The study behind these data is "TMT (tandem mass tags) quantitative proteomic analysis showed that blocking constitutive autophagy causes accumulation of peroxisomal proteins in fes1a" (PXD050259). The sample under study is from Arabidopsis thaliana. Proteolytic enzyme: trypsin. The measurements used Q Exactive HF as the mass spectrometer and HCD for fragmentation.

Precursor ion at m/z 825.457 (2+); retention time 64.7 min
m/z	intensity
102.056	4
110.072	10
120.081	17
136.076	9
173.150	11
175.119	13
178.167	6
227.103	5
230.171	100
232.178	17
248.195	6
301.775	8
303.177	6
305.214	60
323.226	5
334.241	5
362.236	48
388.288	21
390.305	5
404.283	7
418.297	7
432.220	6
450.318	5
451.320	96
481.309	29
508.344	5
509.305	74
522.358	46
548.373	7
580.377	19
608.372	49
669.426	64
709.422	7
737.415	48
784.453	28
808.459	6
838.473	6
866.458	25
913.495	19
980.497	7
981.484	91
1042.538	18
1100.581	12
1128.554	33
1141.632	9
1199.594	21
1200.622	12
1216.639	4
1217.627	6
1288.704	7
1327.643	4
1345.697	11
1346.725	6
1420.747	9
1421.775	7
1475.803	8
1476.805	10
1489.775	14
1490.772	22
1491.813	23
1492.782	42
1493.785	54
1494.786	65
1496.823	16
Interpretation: [TMTpro]-GFVEEDFAK[TMTpro]
Match probability: 0.99
Modified residues: a TMTpro tag on the N-terminus and a TMTpro tag on K9
Molecular formula: C64[13C]14H118N12[15N]4O22
Cleavages seen: 8 of 8
Residues the ladder does not order: none
Peak assignments:
- imm E, 102.056
- imm F, 120.081
- tag ion, 305.214
- a1+, 334.241
- b1+, 362.236
- y1+, 451.320
- a2+, 481.309
- b2+, 509.305
- y2+, 522.358
- a3+, 580.377
- b3+, 608.372
- y3+, 669.426
- a4+, 709.422
- b4+, 737.415
- y4+, 784.453
- b5+, 866.458
- y5+, 913.495
- b6+, 981.484
- y6+, 1042.538
- b7+, 1128.554
- b8+, 1199.594